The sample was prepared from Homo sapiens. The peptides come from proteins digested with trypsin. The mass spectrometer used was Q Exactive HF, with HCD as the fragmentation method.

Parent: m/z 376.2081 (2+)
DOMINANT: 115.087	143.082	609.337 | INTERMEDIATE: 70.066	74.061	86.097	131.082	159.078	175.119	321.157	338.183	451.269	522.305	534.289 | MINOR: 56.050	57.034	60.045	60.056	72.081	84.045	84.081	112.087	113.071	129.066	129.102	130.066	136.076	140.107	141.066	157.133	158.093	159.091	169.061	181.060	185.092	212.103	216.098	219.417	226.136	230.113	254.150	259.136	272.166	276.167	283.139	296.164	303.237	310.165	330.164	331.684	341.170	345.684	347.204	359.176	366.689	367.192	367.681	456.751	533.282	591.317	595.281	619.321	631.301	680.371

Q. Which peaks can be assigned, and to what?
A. 175.119 (y1+) | 338.183 (y2+) | 451.269 (y3+) | 522.305 (y4+) | 609.337 (y5+) | 680.371 (y6+) | 143.082 (b2+) | 230.113 (b3+) | 158.093 (y1-NH3+) | 321.157 (y2-NH3+) | 296.164 (y5-H2O++) | 331.684 (y6-H2O++) | 212.103 (b3-H2O+) | 283.139 (b4-H2O+) | 115.087 (a2+) | 131.082 (internal AS-CO) | 141.066 (internal AS-H2O) | 159.078 (internal AS) | 60.045 (immonium S) | 86.097 (immonium L/I) | 112.087 (immonium R-NH3) | 136.076 (immonium Y)

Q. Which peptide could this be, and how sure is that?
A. {"AASAIYR": "99%"}

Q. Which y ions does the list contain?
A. y1, y2, y3, y4, y5 and y6.